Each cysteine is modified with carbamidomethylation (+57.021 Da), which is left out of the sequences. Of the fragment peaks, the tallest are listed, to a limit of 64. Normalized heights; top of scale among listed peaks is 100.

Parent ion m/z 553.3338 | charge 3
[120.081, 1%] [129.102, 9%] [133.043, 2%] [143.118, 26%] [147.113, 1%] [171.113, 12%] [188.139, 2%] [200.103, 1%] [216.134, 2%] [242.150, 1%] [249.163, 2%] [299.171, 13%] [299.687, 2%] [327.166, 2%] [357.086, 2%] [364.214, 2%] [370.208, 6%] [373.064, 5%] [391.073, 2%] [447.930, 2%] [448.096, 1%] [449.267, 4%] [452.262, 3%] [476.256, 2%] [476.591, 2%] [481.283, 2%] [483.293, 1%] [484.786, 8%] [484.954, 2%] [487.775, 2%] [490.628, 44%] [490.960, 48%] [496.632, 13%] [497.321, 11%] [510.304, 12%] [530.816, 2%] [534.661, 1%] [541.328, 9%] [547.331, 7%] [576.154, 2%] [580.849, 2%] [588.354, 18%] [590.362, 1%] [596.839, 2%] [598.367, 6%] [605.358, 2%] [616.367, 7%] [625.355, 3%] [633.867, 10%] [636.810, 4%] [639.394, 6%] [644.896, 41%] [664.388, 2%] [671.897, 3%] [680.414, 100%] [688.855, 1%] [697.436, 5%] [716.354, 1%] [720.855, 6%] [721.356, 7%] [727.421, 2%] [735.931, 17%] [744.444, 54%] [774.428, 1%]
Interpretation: GLQALRPPQVTPPRK
Certainty: confident, 99%
Chemical formula: C74H128N24O19 | Share of listed intensity explained: 65% | Bond coverage: 9 of 14 | Neutral mass: 1656.980 Da | Order taken from the database: G1-L2, P7-Q9, P12-R14
Fragment annotation:
129.102: y1-H2O
143.118: a2
147.113: y1
171.113: b2
200.103: int QA
242.150: int LQ
249.163: y4++
299.171: b3
299.687: y5++
370.208: b4
452.262: int TPPR
481.283: b9++
483.293: b5
496.632: y13+++
497.321: y4
510.304: y9++
530.816: b10++
547.331: precursor-H2O+++
588.354: y10++
598.367: y5
639.394: b6
644.896: y11++
671.897: y12-NH3++
680.414: y12++
697.436: y6
735.931: y13-NH3++
744.444: y13++

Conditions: Experimental condition: run type: standard. Fragmentation method: HCD. The sample consists of synthetic peptides.